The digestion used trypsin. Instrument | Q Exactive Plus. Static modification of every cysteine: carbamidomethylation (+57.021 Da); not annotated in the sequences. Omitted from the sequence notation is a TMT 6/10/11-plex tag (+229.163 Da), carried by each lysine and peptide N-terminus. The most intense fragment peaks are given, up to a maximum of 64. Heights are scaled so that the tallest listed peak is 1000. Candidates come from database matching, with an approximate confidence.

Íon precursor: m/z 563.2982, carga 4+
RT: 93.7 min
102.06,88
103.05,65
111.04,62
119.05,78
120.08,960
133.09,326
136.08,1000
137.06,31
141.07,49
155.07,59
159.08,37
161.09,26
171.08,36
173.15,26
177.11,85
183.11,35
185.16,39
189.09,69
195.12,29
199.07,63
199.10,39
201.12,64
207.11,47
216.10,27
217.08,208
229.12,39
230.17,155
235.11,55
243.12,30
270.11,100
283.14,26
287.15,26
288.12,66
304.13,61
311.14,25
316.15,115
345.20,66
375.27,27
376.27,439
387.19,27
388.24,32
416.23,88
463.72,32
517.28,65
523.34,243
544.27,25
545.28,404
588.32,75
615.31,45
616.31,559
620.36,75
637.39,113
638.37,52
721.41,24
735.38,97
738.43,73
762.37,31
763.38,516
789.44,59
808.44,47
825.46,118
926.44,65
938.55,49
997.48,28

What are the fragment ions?
  376.27 y1 +K
  523.34 y2 +F
  637.39 y3 +N
  738.43 y4 +T
  825.46 y5 +S
  938.55 y6 +L
  345.20 b1 +D
  416.23 b2 +A
  545.28 b3 +E
  616.31 b4 +A
  763.38 b5 +F
  926.44 b6 +Y
  997.48 b7 +A
  620.36 y3-NH3
  721.41 y4-NH3
  808.44 y5-NH3
  388.24 a2
  517.28 a3
  588.32 a4
  735.38 a5
  141.07 int. AS-H2O
  159.08 int. AS
  161.09 int. ST-CO
  171.08 int. ST-H2O
  183.11 int. LS-H2O
  189.09 int. ST
  199.07 int. SE-H2O
  201.12 int. LS
  207.11 int. YA-CO
  216.10 int. TN
  217.08 int. SE
  229.12 int. EV
  235.11 int. YA
  270.11 int. ASE-H2O
  283.14 int. FY-CO
  288.12 int. ASE
  311.14 int. FY
  316.15 int. SEV
  387.19 int. ASEV
  102.06 imm. E
  120.08 imm. F
  136.08 imm. Y
  230.17 cleaved tag

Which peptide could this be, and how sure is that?
#1 DAEAFYASEVLSTNFK: confident

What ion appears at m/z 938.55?
The signal at m/z 938.55 is annotated y6: the last 6 residues (LSTNFK), charge 1+.

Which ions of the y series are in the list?
y1, y2, y3, y4, y5 and y6.

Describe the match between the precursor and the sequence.
The computed m/z is 563.2978; the error is therefore +0.7 ppm.

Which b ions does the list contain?
b1, b2, b3, b4, b5, b6 and b7.